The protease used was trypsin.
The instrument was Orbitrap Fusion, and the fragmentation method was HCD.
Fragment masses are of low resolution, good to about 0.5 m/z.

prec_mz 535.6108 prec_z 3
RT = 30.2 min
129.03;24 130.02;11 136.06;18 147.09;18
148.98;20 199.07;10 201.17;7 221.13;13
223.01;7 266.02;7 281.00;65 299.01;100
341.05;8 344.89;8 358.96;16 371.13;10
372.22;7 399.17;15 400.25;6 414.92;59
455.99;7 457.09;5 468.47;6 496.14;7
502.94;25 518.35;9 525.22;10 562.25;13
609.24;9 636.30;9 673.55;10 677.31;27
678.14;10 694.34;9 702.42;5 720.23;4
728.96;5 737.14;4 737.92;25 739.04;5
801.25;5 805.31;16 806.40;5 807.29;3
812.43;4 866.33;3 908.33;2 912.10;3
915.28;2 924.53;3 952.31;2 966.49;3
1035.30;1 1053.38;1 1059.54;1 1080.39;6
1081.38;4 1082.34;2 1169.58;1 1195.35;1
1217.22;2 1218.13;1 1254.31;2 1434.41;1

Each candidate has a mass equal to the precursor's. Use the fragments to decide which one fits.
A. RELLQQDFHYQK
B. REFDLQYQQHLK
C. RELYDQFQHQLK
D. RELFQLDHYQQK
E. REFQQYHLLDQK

RELYDQFQHQLK, choice C. Matches (b and y ions) = 2 for A, 6 for B, 12 for C, 3 for D and 4 for E.

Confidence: firm
Identified fragments: 147.09 y1; 525.22 y4; 399.17 b3; 562.25 b4; 677.31 b5; 805.31 b6; 952.31 b7; 1080.39 b8; 609.24 b9^2+; 673.55 b10^2+; 636.30 y5-17; 129.03 a1 or y1-18; 371.13 a3 or y3-17; 136.06 imm Y; 678.14 b5 isotope; 806.40 b6 isotope; 1081.38 b8 isotope